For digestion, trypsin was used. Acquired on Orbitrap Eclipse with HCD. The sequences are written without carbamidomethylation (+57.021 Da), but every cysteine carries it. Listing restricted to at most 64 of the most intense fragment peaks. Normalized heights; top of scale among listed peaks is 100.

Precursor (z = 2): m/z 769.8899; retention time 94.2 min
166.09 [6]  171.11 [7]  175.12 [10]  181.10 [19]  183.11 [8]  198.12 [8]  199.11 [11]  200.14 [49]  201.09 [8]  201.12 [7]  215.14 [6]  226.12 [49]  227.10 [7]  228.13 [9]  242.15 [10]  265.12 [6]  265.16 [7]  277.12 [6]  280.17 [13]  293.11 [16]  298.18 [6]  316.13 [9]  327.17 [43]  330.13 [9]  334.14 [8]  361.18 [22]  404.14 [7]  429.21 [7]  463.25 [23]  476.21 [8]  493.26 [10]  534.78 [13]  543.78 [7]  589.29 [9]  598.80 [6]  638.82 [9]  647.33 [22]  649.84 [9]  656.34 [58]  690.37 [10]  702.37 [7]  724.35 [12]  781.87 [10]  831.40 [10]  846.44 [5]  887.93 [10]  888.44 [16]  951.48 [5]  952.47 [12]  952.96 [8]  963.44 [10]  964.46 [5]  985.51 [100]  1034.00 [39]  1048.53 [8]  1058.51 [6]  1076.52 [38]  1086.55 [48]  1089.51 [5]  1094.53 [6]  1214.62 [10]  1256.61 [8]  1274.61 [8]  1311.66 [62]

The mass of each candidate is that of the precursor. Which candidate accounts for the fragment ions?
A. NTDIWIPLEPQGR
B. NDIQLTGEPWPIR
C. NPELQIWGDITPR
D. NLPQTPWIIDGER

D - NLPQTPWIIDGER. Matching the b and y ions to the spectrum gives 1 for A, 1 for B, 1 for C and 13 for D.

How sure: probable
Peaks accounted for:
y8 985.51
y11 1311.66
y11²⁺ 656.34
internal-PQ 226.12
a2 200.14
y9 1086.55
internal-PQT 327.17
y3 361.18
y11-H2O²⁺ 647.33
internal-TP-H2O 181.10
y9-H2O²⁺ 534.78
internal-TP 199.11
y10 1214.62
y8²⁺ 493.26
y1 175.12
b2 228.13
y5 589.29
internal-PQ-CO 198.12
y4 476.21
y6 702.37
y9²⁺ 543.78
internal-TP-CO 171.11
y10-H2O²⁺ 598.80